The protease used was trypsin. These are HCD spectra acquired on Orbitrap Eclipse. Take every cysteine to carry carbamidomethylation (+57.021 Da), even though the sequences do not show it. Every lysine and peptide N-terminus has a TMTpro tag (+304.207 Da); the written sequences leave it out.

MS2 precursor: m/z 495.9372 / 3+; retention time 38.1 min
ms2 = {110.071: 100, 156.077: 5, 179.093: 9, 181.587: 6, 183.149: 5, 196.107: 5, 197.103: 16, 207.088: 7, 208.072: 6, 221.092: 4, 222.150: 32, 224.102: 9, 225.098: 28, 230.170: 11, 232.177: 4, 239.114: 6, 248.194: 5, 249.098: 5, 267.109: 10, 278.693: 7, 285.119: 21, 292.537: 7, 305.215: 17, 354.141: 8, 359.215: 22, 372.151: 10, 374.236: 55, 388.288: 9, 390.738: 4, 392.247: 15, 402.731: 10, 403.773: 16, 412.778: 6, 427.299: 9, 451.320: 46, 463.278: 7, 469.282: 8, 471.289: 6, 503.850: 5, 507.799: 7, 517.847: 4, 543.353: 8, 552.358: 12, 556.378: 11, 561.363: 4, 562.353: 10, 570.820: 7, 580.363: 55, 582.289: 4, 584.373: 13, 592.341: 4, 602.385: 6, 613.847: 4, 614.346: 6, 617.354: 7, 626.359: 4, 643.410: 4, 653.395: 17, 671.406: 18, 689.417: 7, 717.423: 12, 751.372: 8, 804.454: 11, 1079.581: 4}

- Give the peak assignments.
  110.071: imm H | 197.103: internal-SH-CO | 207.088: internal-SH-H2O | 225.098: internal-SH | 239.114: internal-HE-CO | 249.098: internal-HE-H2O | 267.109: internal-HE | 305.215: tag ion | 354.141: internal-SHE | 359.215: y3 2+ | 402.731: y4 2+ | 451.320: y1 | 463.278: precursor-H3PO4 3+ | 471.289: b2-H3PO4 | 507.799: y6 2+ | 562.353: y2-H2O | 580.363: y2 | 584.373: b3-H3PO4 | 671.406: b4-H3PO4 | 717.423: y3 | 751.372: b4-H2O | 804.454: y4

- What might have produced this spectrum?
  S(+79.97)PLSHEK
Match confidence: very strong
Also possible: none in contention